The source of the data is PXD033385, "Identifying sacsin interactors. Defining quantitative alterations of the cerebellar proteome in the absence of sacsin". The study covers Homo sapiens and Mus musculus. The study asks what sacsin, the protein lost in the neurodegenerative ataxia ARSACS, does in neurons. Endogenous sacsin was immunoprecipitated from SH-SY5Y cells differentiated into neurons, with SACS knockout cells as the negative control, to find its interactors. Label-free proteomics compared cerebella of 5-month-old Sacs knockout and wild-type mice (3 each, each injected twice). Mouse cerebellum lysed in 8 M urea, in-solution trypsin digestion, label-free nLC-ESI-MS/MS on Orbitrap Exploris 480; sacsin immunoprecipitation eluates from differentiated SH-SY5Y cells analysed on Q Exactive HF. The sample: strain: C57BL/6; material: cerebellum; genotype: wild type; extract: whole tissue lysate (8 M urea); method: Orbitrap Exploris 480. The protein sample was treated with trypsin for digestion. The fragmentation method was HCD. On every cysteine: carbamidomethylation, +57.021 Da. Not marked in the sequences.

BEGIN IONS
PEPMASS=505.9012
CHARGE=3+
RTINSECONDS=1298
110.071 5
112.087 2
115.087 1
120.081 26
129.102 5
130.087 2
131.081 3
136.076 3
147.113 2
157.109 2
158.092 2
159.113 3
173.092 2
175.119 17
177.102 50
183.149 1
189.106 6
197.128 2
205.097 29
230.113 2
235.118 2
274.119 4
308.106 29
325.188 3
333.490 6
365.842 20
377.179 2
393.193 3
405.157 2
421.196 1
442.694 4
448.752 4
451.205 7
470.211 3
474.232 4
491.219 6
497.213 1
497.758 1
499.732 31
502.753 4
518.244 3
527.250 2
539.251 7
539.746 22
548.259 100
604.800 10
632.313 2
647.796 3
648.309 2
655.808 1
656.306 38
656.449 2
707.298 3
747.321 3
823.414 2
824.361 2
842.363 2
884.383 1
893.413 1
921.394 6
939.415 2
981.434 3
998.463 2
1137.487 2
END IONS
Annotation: 175.119 [y1], 451.205 [y7²⁺], 998.463 [y8], 499.732 [y8²⁺], 548.259 [y9²⁺], 365.842 [y9³⁺], 604.800 [y10²⁺], 308.106 [b2], 518.244 [b4], 157.109 [y1-H2O], 158.092 [y1-NH3], 747.321 [y6-NH3], 884.383 [y7-NH3], 442.694 [y7-NH3²⁺], 981.434 [y8-NH3], 491.219 [y8-NH3²⁺], 539.251 [y9-H2O²⁺], 539.746 [y9-NH3²⁺], 393.193 [a3], 235.118 [PH internal], 274.119 [CL internal], 110.071 [Imm-H], 112.087 [Imm-R-NH3], 120.081 [Imm-F]
Candidate sequences:
- FCLPPHCSRGER 0.90
Elemental formula: C63H98N22O18S2 | Mass error: -3.5 ppm | Share of listed intensity explained: 59% | Bonds covered: 5 of 11 | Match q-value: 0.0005 | Neutral mass: 1514.682 Da | Specificity: one end was not made by the enzyme